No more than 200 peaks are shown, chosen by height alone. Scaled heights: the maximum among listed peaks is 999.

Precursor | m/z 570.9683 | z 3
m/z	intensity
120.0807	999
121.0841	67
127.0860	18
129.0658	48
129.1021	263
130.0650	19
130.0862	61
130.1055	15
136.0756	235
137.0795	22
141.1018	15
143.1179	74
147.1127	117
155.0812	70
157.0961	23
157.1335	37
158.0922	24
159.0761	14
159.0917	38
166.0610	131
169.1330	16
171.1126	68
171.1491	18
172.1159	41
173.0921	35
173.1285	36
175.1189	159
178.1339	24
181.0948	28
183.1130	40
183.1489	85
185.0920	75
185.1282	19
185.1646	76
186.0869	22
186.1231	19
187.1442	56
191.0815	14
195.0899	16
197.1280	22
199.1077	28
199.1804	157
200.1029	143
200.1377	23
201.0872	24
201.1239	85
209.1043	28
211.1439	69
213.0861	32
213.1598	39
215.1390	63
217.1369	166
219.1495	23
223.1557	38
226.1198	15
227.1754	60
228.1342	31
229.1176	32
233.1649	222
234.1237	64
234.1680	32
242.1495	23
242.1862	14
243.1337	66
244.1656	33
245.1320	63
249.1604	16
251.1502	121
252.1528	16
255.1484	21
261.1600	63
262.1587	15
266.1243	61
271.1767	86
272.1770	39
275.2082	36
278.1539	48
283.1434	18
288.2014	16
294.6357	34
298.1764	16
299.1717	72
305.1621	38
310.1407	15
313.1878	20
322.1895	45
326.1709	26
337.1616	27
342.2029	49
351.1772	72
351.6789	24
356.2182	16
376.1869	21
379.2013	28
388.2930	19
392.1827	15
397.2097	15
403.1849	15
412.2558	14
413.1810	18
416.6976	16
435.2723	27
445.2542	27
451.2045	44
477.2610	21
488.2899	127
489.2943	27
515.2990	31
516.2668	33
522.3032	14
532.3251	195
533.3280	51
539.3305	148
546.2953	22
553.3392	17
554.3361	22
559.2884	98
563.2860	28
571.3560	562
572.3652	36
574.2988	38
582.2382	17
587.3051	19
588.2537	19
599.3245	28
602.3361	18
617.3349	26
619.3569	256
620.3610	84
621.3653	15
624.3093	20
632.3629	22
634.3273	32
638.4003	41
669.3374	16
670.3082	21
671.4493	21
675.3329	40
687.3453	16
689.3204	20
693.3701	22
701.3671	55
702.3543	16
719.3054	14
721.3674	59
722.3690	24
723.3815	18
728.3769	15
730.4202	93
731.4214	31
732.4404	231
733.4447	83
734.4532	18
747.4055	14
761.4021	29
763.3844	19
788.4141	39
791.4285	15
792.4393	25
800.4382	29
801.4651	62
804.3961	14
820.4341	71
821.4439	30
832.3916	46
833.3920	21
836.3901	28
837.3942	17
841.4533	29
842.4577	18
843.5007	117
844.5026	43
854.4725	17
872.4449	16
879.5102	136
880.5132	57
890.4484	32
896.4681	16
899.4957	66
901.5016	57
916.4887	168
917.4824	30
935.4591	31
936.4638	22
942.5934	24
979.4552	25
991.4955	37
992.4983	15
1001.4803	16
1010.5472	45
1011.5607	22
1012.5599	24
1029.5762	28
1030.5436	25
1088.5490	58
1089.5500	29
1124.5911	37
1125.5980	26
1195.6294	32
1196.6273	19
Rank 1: IHAGHANMFLSPIFR 0.99
PTMs: none
Monoisotopic mass: 1709.8824 Da
Precursor mass error: +0.4 ppm
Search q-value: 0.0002
Observed mass: 1709.883 Da
Order not fixed by the main ion series: I1-H2, G4-H5, I13-F14
Fragment annotation: y1 = 175.12 | y3 = 435.27 | y4 = 532.33 | y5 = 619.36 | y6 = 732.44 | y7 = 879.51 | y8 = 1010.55 | y9 = 1124.59 | y10 = 1195.63 | b2 = 251.15 | b3 = 322.19 | b5 = 516.27 | b6 = 587.31 | b7++ = 351.18 | b8 = 832.39 | b8++ = 416.70 | b9 = 979.46 | y1-NH3 = 158.09 | y2-NH3 = 305.16 | y4-NH3 = 515.30 | y5-NH3 = 602.34 | a2 = 223.16 | a8 = 804.40 | internal-HAG = 266.12 | internal-LSP = 298.18 | internal-AGHA = 337.16 | internal-HAGH = 403.18 | imm(F) = 120.08 | imm(F) isotope = 121.08 | b2 isotope = 252.15 | b7++ isotope = 351.68 | y4 isotope = 533.33 | y5 isotope = 620.36 | y5 2nd isotope = 621.37 | y6 isotope = 733.44 | y6 2nd isotope = 734.45 | b8 isotope = 833.39 | y7 isotope = 880.51 | y9 isotope = 1125.60 | y10 isotope = 1196.63
Probably co-isolated: LLDYVPIGPR (2+, m/z 571.83): b2 = 227.18 | b3 = 342.20 | y5 = 539.33 | y6 = 638.40 | y7 = 801.47 | y8 = 916.49 | y9 = 1029.58

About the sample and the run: enzyme=trypsin. Acquisition: HCD on Q Exactive HF.